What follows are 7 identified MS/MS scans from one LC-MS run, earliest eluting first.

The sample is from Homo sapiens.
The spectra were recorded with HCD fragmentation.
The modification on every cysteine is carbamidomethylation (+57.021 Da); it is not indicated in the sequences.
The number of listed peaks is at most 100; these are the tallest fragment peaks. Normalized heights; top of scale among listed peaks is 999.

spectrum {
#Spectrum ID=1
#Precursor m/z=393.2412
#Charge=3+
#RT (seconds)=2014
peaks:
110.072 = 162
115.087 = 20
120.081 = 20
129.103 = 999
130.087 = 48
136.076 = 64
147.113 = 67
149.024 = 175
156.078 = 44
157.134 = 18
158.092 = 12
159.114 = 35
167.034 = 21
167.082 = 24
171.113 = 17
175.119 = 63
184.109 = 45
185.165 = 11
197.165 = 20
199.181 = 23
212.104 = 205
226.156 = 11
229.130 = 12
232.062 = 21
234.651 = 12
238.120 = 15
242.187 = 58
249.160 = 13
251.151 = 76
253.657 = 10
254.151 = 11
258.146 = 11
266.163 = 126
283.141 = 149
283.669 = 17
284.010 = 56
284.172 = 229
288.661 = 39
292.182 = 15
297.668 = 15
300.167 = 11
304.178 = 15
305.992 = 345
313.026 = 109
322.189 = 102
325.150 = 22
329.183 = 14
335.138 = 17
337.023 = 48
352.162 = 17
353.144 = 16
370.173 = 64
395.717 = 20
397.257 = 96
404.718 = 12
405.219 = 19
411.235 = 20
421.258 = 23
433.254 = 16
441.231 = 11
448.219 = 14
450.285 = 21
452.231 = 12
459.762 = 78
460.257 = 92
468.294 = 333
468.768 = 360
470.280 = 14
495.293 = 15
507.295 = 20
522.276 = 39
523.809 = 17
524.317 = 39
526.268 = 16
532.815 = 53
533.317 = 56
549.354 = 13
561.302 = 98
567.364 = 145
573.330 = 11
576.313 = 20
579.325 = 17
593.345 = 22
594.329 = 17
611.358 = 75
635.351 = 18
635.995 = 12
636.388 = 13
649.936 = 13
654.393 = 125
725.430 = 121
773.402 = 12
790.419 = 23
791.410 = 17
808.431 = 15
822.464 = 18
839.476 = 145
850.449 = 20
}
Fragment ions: 147.113 is y1, 284.172 is y2, 397.257 is y3, 468.294 is y4, 234.651 is y4++, 567.364 is y5, 654.393 is y6, 725.430 is y7, 839.476 is y8, 468.768 is y9++, 532.815 is y10++, 242.187 is b2, 524.317 is b5, 611.358 is b6, 129.103 is y1-H2O, 130.087 is y1-NH3, 266.163 is y2-H2O, 450.285 is y4-H2O, 636.388 is y6-H2O, 411.235 is y8-H2O++, 459.762 is y9-H2O++, 460.257 is y9-NH3++, 523.809 is y10-H2O++, 507.295 is b5-NH3, 253.657 is b5-H2O++, 254.151 is b5-NH3++, 593.345 is b6-H2O, 594.329 is b6-NH3, 297.668 is b6-NH3++, 258.146 is internal ASV, 283.141 is internal PNA, 322.189 is internal ALH, 329.183 is internal ASVA, 370.173 is internal PNAS, 421.258 is internal VALH, 110.072 is imm H, 533.317 is y10++ iso1
Peptide: LKPNASVALHK
Reliability: 99%
Chemical formula: C53H92N16O14
Protein match: 26S proteasome regulatory subunit 6B (PSMC4, P43686)
Protein's organism: Homo sapiens

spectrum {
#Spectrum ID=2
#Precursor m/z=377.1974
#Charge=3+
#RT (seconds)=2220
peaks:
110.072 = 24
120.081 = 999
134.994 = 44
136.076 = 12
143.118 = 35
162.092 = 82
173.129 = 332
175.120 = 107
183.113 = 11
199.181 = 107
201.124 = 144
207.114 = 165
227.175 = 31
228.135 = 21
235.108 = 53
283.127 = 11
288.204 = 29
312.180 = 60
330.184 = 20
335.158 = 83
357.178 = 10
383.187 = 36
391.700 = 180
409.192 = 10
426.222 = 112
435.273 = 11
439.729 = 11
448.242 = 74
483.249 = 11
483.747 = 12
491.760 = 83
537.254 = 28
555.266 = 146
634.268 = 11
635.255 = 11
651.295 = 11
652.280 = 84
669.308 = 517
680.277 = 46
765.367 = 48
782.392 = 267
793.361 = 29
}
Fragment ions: 175.120 is y1, 312.180 is y2, 426.222 is y3, 555.266 is y4, 669.308 is y5, 335.158 is y5++, 782.392 is y6, 391.700 is y6++, 448.242 is y7++, 491.760 is y8++, 235.108 is b2, 409.192 is y3-NH3, 537.254 is y4-H2O, 651.295 is y5-H2O, 652.280 is y5-NH3, 765.367 is y6-NH3, 383.187 is y6-NH3++, 439.729 is y7-NH3++, 483.249 is y8-NH3++, 330.184 is b3-H2O, 207.114 is a2, 173.129 is internal SL-CO, 183.113 is internal SL-H2O, 199.181 is internal LL-CO, 201.124 is internal SL, 227.175 is internal LL, 228.135 is internal LN, 357.178 is internal LNE, 110.072 is imm H, 120.081 is imm F, 483.747 is y8-NH3++ iso1
Peptide: FSLLNENHR
Reliability: 99%
Chemical formula: C49H76N16O15
Protein match: 26S proteasome non-ATPase regulatory subunit 5 (PSMD5, Q16401)
Protein's organism: Homo sapiens

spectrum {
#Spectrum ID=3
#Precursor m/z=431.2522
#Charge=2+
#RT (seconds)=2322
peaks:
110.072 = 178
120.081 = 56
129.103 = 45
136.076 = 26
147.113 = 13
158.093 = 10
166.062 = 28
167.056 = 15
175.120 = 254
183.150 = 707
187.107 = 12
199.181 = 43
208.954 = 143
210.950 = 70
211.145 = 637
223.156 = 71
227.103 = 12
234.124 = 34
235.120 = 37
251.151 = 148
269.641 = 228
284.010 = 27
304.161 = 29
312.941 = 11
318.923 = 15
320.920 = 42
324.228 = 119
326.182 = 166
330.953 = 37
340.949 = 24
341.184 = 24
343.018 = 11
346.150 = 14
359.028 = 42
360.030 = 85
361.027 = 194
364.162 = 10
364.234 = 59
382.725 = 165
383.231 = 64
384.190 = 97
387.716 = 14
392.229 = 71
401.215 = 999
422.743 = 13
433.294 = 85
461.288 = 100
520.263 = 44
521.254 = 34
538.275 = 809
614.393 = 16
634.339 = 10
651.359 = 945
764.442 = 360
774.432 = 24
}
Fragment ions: 175.120 is y1, 304.161 is y2, 401.215 is y3, 538.275 is y4, 269.641 is y4++, 651.359 is y5, 326.182 is y5++, 764.442 is y6, 382.725 is y6++, 211.145 is b2, 324.228 is b3, 461.288 is b4, 158.093 is y1-NH3, 384.190 is y3-NH3, 520.263 is y4-H2O, 183.150 is a2, 433.294 is a4, 422.743 is parent-NH3++, 223.156 is internal LH-CO, 227.103 is internal PE, 235.120 is internal HP, 251.151 is internal LH, 346.150 is internal HPE-H2O, 364.162 is internal HPE, 364.234 is internal LLH, 110.072 is imm H
Peptide: PLLHPER
Reliability: 99%
Chemical formula: C39H64N12O10
Protein match: 26S proteasome regulatory subunit 7 (PSMC2, P35998)
Protein's organism: Homo sapiens

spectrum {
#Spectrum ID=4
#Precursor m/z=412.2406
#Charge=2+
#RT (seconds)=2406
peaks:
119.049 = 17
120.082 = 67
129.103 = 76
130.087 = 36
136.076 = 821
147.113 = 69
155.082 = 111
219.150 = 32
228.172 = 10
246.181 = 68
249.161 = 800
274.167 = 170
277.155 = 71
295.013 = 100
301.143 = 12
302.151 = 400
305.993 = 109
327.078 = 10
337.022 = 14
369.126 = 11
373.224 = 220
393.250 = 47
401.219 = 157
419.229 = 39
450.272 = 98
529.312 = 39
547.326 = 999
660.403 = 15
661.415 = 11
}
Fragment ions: 147.113 is y1, 246.181 is y2, 393.250 is y3, 450.272 is y4, 547.326 is y5, 274.167 is y5++, 660.403 is y6, 277.155 is b2, 129.103 is y1-H2O, 130.087 is y1-NH3, 228.172 is y2-H2O, 249.161 is a2, 155.082 is internal PG, 302.151 is internal PGF, 401.219 is internal PGFV, 120.082 is imm F, 136.076 is imm Y
Peptide: YLPGFVK
Reliability: 99%
Chemical formula: C42H62N8O9
Protein match: 26S proteasome non-ATPase regulatory subunit 5 (PSMD5, Q16401)
Protein's organism: Homo sapiens

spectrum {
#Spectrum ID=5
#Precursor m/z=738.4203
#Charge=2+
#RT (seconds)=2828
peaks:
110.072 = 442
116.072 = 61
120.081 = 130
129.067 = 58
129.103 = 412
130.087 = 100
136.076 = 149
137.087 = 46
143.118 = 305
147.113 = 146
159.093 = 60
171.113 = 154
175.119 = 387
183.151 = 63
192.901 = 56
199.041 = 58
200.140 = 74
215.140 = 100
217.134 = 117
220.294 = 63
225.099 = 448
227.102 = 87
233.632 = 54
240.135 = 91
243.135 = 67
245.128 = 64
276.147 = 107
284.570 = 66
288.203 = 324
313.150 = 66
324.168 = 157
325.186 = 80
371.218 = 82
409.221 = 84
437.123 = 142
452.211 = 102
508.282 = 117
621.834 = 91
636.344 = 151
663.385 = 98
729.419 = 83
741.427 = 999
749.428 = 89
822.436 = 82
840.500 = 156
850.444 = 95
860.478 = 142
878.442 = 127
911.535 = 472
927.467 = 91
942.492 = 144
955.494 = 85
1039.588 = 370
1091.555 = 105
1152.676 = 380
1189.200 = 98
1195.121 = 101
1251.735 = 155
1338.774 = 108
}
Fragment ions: 175.119 is y1, 288.203 is y2, 741.427 is y6, 371.218 is y6++, 840.500 is y7, 911.535 is y8, 1039.588 is y9, 1152.676 is y10, 1251.735 is y11, 1338.774 is y12, 225.099 is b2, 324.168 is b3, 636.344 is b6, 729.419 is parent-H2O++, 143.118 is internal AV-CO, 171.113 is internal AV, 215.140 is internal EL-CO, 243.135 is internal EL, 325.186 is internal PLN, 110.072 is imm H
Peptide: HSVLQAVPLNELR
Reliability: 99%
Chemical formula: C65H110N20O19
Protein match: 26S proteasome non-ATPase regulatory subunit 5 (PSMD5, Q16401)
Protein's organism: Homo sapiens

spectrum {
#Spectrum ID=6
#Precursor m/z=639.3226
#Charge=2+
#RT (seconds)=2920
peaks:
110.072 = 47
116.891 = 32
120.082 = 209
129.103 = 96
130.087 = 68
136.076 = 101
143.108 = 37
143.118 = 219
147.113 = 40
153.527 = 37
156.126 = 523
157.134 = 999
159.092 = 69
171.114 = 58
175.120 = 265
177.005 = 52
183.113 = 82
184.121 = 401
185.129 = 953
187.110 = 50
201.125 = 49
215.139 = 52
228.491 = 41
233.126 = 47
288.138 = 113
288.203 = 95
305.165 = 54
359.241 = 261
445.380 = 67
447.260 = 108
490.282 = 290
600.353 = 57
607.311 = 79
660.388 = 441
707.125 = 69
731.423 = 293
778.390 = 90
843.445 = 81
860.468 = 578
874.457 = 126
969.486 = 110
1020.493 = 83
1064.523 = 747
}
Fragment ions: 175.120 is y1, 288.203 is y2, 359.241 is y3, 490.282 is y4, 660.388 is y6, 731.423 is y7, 860.468 is y8, 843.445 is y8-NH3, 129.103 is a1
Peptide: (carb)-ICTEAGLMALR
Reliability: 99%
Chemical formula: C52H92N16O17S2
Protein match: 26S proteasome regulatory subunit 4 (PSMC1, P62191)
Protein's organism: Homo sapiens

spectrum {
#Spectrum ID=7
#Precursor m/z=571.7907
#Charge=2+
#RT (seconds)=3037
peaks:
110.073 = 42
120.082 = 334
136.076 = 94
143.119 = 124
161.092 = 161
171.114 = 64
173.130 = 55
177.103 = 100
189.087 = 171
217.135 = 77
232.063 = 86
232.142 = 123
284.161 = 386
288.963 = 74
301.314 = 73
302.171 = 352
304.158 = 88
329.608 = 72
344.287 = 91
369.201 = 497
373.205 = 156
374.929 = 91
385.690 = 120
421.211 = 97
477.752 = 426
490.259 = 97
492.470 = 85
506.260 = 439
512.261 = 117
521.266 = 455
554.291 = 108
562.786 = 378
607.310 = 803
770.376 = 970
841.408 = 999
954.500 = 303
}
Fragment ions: 232.142 is y2, 369.201 is y3, 506.260 is y4, 607.310 is y5, 304.158 is y5++, 770.376 is y6, 385.690 is y6++, 841.408 is y7, 421.211 is y7++, 954.500 is y8, 477.752 is y8++, 521.266 is y9++, 189.087 is b2, 302.171 is b3, 373.205 is b4, 512.261 is y9-H2O++, 284.161 is b3-H2O, 161.092 is a2, 562.786 is parent-H2O++, 110.073 is imm H, 136.076 is imm Y
Peptide: TSLAYTHHGR
Reliability: 99%
Chemical formula: C49H75N17O15
Protein match: 26S proteasome non-ATPase regulatory subunit 5 (PSMD5, Q16401)
Protein's organism: Homo sapiens